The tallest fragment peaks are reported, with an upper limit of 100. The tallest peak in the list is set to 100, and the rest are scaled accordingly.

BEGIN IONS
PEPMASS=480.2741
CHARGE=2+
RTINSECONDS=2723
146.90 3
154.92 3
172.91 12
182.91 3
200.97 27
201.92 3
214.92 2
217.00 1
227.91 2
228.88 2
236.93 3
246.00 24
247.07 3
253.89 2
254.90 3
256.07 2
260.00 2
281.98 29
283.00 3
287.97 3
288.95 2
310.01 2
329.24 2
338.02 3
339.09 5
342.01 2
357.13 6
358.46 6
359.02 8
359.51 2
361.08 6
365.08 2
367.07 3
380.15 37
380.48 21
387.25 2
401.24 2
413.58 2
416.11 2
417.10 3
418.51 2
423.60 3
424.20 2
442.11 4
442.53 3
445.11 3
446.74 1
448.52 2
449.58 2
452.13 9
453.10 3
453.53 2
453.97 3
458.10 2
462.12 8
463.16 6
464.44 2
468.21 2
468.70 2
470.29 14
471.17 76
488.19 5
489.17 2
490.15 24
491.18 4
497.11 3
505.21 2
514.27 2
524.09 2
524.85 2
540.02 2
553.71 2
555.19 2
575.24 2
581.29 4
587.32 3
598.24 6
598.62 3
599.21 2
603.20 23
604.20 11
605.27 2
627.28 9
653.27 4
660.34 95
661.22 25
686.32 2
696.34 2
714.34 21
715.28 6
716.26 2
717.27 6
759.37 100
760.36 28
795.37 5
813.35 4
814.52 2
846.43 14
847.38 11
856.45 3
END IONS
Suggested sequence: LSVGIEDVK, 0.99
PTMs: none
Elemental formula: C42H74N10O15
Theoretical neutral mass: 958.5335 Da
Backbone bonds with an ion: 8 of 8
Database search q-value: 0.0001
Neutral mass: 958.534 Da
Order not fixed by the main ion series: none
Peaks accounted for: 759.37 = y7, 660.34 = y6, 471.17 = precursor-H2O²⁺, 380.15 = y7²⁺, 281.98 = b3-H2O, 760.36 = y7 13C, 200.97 = b2, 661.22 = y6 13C, 490.15 = y4, 246.00 = y2 or y4²⁺, 603.20 = y5, 714.34 = b7, 846.43 = y8, 470.29 = b5, 604.20 = y5 13C, 452.13 = b5-H2O, 715.28 = b7 13C, 357.13 = b4, 361.08 = y3, 339.09 = b4-H2O, 795.37 = b8-H2O, 491.18 = y4 13C, 581.29 = b6-H2O, 813.35 = b8, 453.10 = b5-H2O 13C, 814.52 = b8 13C

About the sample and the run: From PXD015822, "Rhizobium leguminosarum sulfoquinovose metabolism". Derived from Rhizobium cf. leguminosarum. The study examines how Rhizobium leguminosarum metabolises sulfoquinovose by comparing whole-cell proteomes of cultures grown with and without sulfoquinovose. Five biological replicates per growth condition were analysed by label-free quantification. Recorded for this sample: material: whole cell lysate; treatment: sulfoquinovose. Proteins were digested with trypsin. Instrument and fragmentation method: LTQ Orbitrap Elite, CID. Fragment tolerance: 0.5 m/z.